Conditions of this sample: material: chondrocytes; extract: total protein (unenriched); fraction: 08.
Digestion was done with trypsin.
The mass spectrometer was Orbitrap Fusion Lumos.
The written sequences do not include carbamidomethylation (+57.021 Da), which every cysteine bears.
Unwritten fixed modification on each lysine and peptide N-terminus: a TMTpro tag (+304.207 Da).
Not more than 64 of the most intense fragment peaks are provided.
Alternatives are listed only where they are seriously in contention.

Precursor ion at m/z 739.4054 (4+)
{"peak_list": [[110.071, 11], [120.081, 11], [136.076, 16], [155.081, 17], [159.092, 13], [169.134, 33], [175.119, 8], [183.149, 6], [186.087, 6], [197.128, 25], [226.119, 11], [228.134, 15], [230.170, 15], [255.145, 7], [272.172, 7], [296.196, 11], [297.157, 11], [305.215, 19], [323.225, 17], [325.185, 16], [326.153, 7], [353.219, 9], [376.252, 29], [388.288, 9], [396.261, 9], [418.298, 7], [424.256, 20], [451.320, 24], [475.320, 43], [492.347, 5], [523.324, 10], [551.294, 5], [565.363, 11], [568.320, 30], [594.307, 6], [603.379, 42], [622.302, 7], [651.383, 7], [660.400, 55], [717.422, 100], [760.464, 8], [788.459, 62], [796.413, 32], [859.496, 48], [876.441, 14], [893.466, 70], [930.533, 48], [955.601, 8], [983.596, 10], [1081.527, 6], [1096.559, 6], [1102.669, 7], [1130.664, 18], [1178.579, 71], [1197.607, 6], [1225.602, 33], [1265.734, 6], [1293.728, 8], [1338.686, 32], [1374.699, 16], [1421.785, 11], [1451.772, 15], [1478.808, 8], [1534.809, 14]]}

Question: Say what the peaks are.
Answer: y1 175.119 | y2 272.172 | y5 568.320 | y7 796.413 | y8 893.466 | y10 1081.527 | y11 1178.579 | y13 1374.699 | b1 376.252 | b2 475.320 | b3 603.379 | b4 660.400 | b5 717.422 | b6 788.459 | b7 859.496 | b8 930.533 | y2-NH3 255.145 | y5-NH3 551.294 | y8-NH3 876.441 | a6 760.464 | internal PG 155.081 | internal PV-CO 169.134 | internal QG 186.087 | internal PV 197.128 | internal QP 226.119 | internal VQ 228.134 | internal PVV 296.196 | internal PQA 297.157 | internal VQP 325.185 | internal MPP 326.153 | internal PVVG 353.219 | internal VQPV 424.256 | internal PVVGAV 523.324 | internal PPMPQA 622.302 | intact tag 305.215

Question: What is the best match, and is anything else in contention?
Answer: AVQGGAAAPVVGAVQPVPGMPPMPQAPR [very strong]

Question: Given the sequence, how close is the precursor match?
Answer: Error -1.0 ppm vs. calculated m/z 739.4061.

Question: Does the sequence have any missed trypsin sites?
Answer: There are none.

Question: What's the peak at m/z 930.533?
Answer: Ion: b8. m/z: 930.533. Corresponds to the first 8 residues (AVQGGAAA), charge 1+.

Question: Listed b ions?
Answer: b1, b2, b3, b4, b5, b6, b7 and b8.